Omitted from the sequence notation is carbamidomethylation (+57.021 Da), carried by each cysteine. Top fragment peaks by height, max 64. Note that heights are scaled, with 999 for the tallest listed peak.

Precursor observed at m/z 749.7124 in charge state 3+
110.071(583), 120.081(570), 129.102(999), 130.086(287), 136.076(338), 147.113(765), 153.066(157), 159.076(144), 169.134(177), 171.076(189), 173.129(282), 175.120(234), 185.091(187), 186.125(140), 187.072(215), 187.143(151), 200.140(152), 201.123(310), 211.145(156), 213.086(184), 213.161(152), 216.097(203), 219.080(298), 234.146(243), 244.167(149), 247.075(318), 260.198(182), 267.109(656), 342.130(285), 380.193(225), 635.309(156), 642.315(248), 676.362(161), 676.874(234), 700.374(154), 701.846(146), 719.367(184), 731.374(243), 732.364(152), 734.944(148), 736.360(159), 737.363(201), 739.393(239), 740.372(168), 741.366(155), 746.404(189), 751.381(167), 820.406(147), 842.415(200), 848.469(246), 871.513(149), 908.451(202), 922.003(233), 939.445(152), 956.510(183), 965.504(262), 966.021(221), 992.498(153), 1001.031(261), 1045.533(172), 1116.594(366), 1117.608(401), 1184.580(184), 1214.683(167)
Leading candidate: DMASFHERPIVFALSNPTSK, probability 0.90
Chemical formula: C100H155N27O30S
Precursor mass error: -0.0 ppm
Bonds covered: 9 of 19
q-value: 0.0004
Source protein: NADP-dependent malic enzyme, mitochondrial (Me3, Q8BMF3)
Position in protein: 428-447
Precursor neutral mass: 2246.115 Da
Residues the ladder does not order: D1-M2, H6-V11, F12-A13, L14-N16, P17-T18
Fragment ions: {"immonium H": 110.071, "immonium F": 120.081, "y1-H2O": 129.102, "y1-NH3": 130.086, "y1": 147.113, "a2": 219.080, "y2": 234.146, "b2": 247.075, "b11^2+": 642.315, "y7": 746.404, "b13^2+": 751.381, "b15-H2O^2+": 842.415, "y15^2+": 848.469, "b16^2+": 908.451, "y16^2+": 922.003, "y17-H2O^2+": 956.510, "y17^2+": 965.504, "y18^2+": 1001.031}

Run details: The study's record names Homo sapiens and Mus musculus. Proteolysis was carried out with trypsin. Fragmentation used: HCD.